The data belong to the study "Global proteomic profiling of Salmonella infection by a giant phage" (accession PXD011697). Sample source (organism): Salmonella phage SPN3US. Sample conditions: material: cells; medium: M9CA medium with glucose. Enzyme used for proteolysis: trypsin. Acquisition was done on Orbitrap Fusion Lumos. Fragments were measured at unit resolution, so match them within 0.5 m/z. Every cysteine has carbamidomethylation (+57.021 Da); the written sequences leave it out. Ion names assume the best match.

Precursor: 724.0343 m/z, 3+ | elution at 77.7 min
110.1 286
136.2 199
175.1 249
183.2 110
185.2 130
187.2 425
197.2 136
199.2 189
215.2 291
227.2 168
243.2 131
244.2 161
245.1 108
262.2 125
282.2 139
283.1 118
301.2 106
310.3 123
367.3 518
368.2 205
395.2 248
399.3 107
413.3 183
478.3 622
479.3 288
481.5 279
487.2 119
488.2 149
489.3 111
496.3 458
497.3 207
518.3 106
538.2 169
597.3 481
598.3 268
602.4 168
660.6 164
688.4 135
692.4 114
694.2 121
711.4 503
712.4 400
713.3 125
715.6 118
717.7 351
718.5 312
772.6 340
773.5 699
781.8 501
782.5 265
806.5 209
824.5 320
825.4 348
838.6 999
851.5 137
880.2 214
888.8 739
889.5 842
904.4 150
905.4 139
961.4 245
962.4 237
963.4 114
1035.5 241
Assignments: y1 at 175.1, y2 at 262.2, y3 at 399.3, y5 at 597.3, y6 at 711.4, y7 at 824.5, y8 at 961.4, y8(2+) at 481.5, y10(2+) at 602.4, y12(2+) at 717.7, y13(2+) at 781.8, y15(2+) at 888.8, b3 at 282.2, b4 at 395.2, b5 at 496.3, y2-H2O at 244.2, y7-H2O at 806.5, b5-H2O at 478.3, a4 at 367.3, immonium H at 110.1, b5 M+1 at 497.3
Match: (-17.03)-QGLITLQDDELHINPTHSR (99%)
Mods: cyclisation to pyroglutamate on the N-terminus; Matched intensity: 41%; Backbone bonds with an ion: 13 of 18; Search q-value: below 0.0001; Residues the ladder does not order: Q1-L3, E10-L11, P15-T16